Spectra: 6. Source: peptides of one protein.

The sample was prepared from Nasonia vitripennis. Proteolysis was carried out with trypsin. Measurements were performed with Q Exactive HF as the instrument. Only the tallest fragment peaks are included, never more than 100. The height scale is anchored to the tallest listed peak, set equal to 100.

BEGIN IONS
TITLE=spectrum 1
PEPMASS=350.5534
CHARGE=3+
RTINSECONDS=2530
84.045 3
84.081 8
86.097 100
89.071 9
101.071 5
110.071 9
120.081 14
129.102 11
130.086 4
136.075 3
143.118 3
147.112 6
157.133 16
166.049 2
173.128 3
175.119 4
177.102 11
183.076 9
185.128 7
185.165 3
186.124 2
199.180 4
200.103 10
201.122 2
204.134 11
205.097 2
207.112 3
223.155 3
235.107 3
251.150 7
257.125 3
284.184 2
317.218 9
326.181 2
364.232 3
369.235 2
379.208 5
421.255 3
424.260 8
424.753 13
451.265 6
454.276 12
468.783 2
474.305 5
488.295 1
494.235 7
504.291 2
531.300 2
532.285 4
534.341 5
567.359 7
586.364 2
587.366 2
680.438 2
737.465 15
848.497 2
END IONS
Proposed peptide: IAQGLIHLGK
Reliability: 0.99
Annotated peaks: immonium Q-NH3 = 84.045 | immonium K-NH3 = 84.081 | immonium L/I = 86.097 | immonium Q = 101.071 | immonium H = 110.071 | y1-H2O = 129.102 | y1-NH3 = 130.086 | y1 = 147.112 | a2 = 157.133 | b2 = 185.128 | y2-H2O = 186.124 | int AQ = 200.103 | y2 = 204.134 | int IH-CO = 223.155 | int IH = 251.150 | int AQG = 257.125 | y5^2 = 284.184 | y3 = 317.218 | int LIH = 364.232 | y7^2 = 369.235 | int GLIH = 421.255 | y8-NH3^2 = 424.753 | y4 = 454.276 | y9^2 = 468.783 | y5 = 567.359 | y6 = 680.438 | y7 = 737.465 | y8-NH3 = 848.497

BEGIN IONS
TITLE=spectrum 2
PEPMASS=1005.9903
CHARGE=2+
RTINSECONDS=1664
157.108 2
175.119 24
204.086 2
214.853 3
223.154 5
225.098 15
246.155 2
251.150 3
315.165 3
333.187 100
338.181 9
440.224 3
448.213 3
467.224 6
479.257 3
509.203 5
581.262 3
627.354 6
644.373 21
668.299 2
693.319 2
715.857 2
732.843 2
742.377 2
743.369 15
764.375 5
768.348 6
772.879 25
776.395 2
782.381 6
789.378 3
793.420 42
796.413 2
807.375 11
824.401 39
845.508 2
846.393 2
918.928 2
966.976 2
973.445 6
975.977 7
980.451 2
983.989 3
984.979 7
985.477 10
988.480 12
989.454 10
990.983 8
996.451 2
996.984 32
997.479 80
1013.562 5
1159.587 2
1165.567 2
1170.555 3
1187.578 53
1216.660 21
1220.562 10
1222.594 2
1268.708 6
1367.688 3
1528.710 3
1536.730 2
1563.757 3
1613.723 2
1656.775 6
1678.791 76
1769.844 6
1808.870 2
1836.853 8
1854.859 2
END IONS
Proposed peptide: SHLENSRPPFGGGQVDSAR
Reliability: 0.99
Annotated peaks: y1-H2O = 157.108 | y1 = 175.119 | int HL-CO = 223.154 | b2 = 225.098 | y2 = 246.155 | int HL = 251.150 | y3 = 333.187 | b3 = 338.181 | y4 = 448.213 | b4 = 467.224 | b5 = 581.262 | b6 = 668.299 | y14^2 = 715.857 | b14^2 = 732.843 | y15-NH3^2 = 764.375 | y15^2 = 772.879 | b15^2 = 782.381 | y8 = 789.378 | b7-NH3 = 807.375 | b7 = 824.401 | y9 = 846.393 | b18^2 = 918.928 | precursor-H2O^2 = 996.984 | precursor-NH3^2 = 997.479 | b10 = 1165.567 | y12-NH3 = 1170.555 | y12 = 1187.578 | b11 = 1222.594 | b15 = 1563.757 | y16-NH3 = 1656.775 | b16 = 1678.791 | y17-NH3 = 1769.844 | a18 = 1808.870 | b18 = 1836.853

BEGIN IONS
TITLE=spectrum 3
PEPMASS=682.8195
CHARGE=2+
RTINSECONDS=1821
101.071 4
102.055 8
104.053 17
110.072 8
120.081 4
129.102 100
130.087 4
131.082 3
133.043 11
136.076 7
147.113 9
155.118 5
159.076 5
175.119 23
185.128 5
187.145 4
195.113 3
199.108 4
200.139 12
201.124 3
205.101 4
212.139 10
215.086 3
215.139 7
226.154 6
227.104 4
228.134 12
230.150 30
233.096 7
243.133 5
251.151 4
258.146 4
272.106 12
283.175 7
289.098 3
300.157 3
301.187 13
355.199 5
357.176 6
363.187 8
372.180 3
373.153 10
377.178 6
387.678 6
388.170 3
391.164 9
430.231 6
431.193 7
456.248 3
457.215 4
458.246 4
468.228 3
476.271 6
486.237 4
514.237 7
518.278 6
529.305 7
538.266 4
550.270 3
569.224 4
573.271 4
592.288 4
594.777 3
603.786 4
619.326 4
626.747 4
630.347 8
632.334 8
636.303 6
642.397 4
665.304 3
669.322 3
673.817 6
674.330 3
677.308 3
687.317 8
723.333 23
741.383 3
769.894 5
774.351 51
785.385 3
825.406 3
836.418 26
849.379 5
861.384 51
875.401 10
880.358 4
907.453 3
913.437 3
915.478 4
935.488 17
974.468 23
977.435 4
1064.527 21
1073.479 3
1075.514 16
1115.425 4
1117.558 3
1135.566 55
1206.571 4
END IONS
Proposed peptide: GTMTLSPYHSDR
Reliability: 0.99
Annotated peaks: immonium M = 104.053 | immonium H = 110.072 | a2 = 131.082 | immonium Y = 136.076 | b2 = 159.076 | y1 = 175.119 | b3-H2O = 272.106 | b4-H2O = 373.153 | y3 = 377.178 | y6^2 = 387.678 | b4 = 391.164 | y7^2 = 431.193 | b5-H2O = 486.237 | y4 = 514.237 | y9^2 = 538.266 | b6-H2O = 573.271 | y10-H2O^2 = 594.777 | y10^2 = 603.786 | precursor-H2O^2 = 673.817 | y5 = 677.308 | y6 = 774.351 | y7 = 861.384 | y8 = 974.468 | y9 = 1075.514
Further peaks fit a co-eluting peptide: TKAEVISC[+57.0215]LSEK/2 at m/z 682.86, with y1 = 147.113 | b2 = 230.150 | b3 = 301.187 | y3 = 363.187 | b4 = 430.231 | y4 = 476.271 | y5 = 636.303 | y6 = 723.333 | y7 = 836.418 | y8 = 935.488 | y9 = 1064.527 | y10 = 1135.566

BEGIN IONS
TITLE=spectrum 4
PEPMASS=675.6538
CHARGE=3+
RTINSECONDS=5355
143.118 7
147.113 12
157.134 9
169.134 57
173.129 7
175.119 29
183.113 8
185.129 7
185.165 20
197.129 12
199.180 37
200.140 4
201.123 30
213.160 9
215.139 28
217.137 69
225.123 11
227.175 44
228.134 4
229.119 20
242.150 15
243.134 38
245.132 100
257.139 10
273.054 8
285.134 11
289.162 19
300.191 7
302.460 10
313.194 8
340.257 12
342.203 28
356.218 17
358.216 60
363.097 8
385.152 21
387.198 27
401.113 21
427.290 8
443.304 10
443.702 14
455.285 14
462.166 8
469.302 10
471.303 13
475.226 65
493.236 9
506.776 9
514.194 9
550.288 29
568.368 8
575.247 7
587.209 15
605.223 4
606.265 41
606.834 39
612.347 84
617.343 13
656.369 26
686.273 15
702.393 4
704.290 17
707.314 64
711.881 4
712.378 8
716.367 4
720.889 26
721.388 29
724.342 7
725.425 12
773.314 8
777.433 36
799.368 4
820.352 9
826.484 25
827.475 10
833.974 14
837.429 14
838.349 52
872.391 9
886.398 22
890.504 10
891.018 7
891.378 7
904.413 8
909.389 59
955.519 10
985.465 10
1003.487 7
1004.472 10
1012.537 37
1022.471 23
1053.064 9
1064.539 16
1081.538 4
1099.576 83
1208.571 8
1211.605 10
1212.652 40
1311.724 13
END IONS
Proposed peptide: ELC[+57.0215]SDVISVLAMTMGENR
Reliability: 0.99
Annotated peaks: y1 = 175.119 | a2 = 215.139 | b2-H2O = 225.123 | b2 = 243.134 | y2 = 289.162 | int VIS = 300.191 | int C[+57.0215]SD = 363.097 | b3-H2O = 385.152 | int C[+57.0215]SDV = 462.166 | y4 = 475.226 | b5-H2O = 587.209 | b5 = 605.223 | y5 = 606.265 | b6-H2O = 686.273 | b6 = 704.290 | y6 = 707.314 | b7-H2O = 799.368 | y7-H2O = 820.352 | y7 = 838.349 | b8-H2O = 886.398 | y8-H2O = 891.378 | b8 = 904.413 | y8 = 909.389 | b9-H2O = 985.465 | b9 = 1003.487 | y9-H2O = 1004.472 | y9 = 1022.471 | y11 = 1208.571
Further peaks fit a co-eluting peptide: LMLLLEVISGETLPKPDR/3 at m/z 675.39, with b2 = 245.132 | b3 = 358.216 | y3 = 387.198 | b4 = 471.303 | y5 = 612.347 | y6 = 725.425 | y8 = 955.519 | y9 = 1012.537 | y10 = 1099.576 | y11 = 1212.652 | y12 = 1311.724

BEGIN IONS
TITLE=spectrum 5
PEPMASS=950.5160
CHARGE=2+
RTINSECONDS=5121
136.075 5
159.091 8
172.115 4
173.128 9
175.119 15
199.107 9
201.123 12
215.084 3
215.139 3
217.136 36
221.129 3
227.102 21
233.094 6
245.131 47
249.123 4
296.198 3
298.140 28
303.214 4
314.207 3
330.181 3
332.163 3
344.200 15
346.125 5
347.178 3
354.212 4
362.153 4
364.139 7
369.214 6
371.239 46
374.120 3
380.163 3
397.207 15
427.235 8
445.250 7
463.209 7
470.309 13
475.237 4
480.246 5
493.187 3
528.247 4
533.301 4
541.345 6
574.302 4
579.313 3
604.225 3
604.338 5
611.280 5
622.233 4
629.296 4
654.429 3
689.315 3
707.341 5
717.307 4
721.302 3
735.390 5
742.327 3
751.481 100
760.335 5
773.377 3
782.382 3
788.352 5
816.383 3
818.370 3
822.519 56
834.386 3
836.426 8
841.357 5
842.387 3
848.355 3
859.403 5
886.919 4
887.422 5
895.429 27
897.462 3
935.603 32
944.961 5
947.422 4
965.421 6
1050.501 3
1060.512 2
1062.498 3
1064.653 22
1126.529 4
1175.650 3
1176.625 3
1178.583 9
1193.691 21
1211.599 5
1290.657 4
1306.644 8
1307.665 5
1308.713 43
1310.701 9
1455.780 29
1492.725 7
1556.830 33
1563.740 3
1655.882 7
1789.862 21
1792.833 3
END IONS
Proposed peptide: MLVTFDEELAPLAVPVR
Reliability: 0.99
Annotated peaks: int VT-CO = 173.128 | y1 = 175.119 | int VT = 201.123 | a2 = 217.136 | int TF-CO = 221.129 | b2 = 245.131 | int TF = 249.123 | int VPV = 296.198 | int LVT = 314.207 | b3 = 344.200 | y3-NH3 = 354.212 | y3 = 371.239 | int DEE = 374.120 | b4-H2O = 427.235 | b4 = 445.250 | y4 = 470.309 | y5 = 541.345 | b5-H2O = 574.302 | y6 = 654.429 | b6 = 707.341 | y7 = 751.481 | b7-H2O = 818.370 | y8 = 822.519 | y9 = 935.603 | b8-H2O = 947.422 | b8 = 965.421 | y10 = 1064.653 | y11 = 1193.691 | y12 = 1308.713 | y13 = 1455.780 | y14 = 1556.830

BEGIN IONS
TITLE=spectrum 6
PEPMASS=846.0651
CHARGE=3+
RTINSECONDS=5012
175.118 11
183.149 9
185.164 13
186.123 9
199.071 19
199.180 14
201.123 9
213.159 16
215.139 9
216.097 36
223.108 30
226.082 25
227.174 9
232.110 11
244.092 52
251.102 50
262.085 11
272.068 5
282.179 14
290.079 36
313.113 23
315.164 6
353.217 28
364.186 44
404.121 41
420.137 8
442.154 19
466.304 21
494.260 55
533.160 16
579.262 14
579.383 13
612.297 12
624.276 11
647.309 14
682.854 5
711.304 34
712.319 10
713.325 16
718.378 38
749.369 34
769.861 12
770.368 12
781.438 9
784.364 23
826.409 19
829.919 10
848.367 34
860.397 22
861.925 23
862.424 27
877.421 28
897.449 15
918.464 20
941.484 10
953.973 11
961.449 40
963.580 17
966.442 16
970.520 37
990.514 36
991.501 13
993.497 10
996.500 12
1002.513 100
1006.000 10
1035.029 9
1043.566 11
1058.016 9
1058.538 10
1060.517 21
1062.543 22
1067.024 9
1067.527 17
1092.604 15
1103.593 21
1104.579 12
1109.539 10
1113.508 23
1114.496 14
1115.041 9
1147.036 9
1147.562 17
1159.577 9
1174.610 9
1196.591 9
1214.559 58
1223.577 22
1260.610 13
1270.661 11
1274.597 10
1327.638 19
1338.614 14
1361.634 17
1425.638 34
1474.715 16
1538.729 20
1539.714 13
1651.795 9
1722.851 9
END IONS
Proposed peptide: NEC[+57.0215]EPALALLSDYVLHSSNTM[+15.9949]R
Reliability: 0.99
Annotated peaks: y1 = 175.118 | a2 = 216.097 | b2-H2O = 226.082 | b2 = 244.092 | int PAL = 282.179 | int PALA = 353.217 | b3 = 404.121 | int PALAL = 466.304 | b4 = 533.160 | int PALALL = 579.383 | y10^2 = 612.297 | y5 = 624.276 | y6-CH4SO = 647.309 | y6 = 711.304 | y12^2 = 713.325 | y13^2 = 769.861 | y13^2+i = 770.368 | y7-CH4SO = 784.364 | y14^2 = 826.409 | y7 = 848.367 | y15^2 = 861.925 | y15^2+i = 862.424 | y8-CH4SO = 897.449 | y16^2 = 918.464 | y17^2 = 953.973 | y8 = 961.449 | y18-H2O^2 = 993.497 | y18^2 = 1002.513 | y19-CH4SO^2 = 1035.029 | y19-H2O^2 = 1058.016 | y19-NH3^2 = 1058.538 | y9 = 1060.517 | y19^2 = 1067.024 | y19^2+i = 1067.527 | y20^2 = 1147.036 | y10-CH4SO = 1159.577 | y10 = 1223.577 | y11 = 1338.614 | y12-CH4SO = 1361.634 | y12 = 1425.638 | y13-CH4SO = 1474.715 | y13 = 1538.729 | y14 = 1651.795 | y15 = 1722.851

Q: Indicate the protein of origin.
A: 26S proteasome non-ATPase regulatory subunit 2 (100121377, A0A7M7GEY0).

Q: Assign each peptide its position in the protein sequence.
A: ELCSDVISVLAMTMGENR (102-119), SHLENSRPPFGGGQVDSAR (334-352), NECEPALALLSDYVLHSSNTMR (440-461), IAQGLIHLGK (750-759), GTMTLSPYHSDR (760-771), MLVTFDEELAPLAVPVR (815-831).

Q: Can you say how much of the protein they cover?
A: 98 of 893 residues, which is 11%.